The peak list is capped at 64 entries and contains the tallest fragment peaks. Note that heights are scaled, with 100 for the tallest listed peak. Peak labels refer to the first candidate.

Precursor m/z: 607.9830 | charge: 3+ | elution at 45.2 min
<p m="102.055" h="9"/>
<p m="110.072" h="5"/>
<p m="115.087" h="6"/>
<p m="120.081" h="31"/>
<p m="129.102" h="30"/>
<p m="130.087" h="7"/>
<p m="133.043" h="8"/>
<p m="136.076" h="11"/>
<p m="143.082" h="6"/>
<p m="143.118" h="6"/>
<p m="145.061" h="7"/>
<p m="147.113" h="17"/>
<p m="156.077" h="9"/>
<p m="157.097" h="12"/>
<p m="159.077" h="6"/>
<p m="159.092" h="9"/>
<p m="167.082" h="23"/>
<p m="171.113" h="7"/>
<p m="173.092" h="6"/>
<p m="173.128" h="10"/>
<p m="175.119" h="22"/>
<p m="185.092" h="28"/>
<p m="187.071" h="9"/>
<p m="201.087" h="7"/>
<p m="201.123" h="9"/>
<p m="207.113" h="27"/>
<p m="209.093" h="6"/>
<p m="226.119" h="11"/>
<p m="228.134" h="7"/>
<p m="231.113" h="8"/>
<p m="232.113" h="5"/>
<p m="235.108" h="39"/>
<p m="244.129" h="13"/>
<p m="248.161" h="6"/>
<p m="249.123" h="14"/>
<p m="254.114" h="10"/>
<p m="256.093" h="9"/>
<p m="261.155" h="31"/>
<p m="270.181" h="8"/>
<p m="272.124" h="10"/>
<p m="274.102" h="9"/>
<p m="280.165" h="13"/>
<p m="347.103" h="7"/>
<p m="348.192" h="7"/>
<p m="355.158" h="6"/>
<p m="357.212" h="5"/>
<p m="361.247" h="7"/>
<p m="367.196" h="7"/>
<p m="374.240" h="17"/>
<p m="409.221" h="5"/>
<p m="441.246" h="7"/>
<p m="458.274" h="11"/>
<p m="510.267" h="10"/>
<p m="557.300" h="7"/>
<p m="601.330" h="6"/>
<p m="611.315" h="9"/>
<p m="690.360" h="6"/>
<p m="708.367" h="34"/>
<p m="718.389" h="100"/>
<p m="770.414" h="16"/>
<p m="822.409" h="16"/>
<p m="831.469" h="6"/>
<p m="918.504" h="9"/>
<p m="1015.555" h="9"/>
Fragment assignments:
immonium E 102.055
a2 129.102
immonium Y 136.076
b2 157.097
y1 175.119
b3 270.181
y3 409.221
y4 510.267
y5 611.315
y6-H2O 690.360
y6 708.367
y7 822.409
Proposed peptide: VGLAEAATSTVNPTTAYR
Probability correct: 90%
Modified residues: none | Monoisotopic mass: 1820.9268 Da | Precursor error: +0.2 ppm | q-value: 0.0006 | Neutral mass: 1820.927 Da | Residues whose order the peaks leave open: V1-G2, A4-V11, A16-Y17
Probably mixed in: ISPSIPYPVSR, charge 2, m/z 608.34; its peaks: b2 201.123, y4 458.274, y6 718.389, y7 831.469, y8 918.504, y9 1015.555

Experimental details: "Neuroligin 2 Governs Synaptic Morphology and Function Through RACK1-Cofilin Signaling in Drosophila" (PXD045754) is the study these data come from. Sample from Drosophila melanogaster. Recorded for this sample: extract: affinity pull-down. Digested with trypsin. Spectra from Q Exactive, fragmentation method HCD.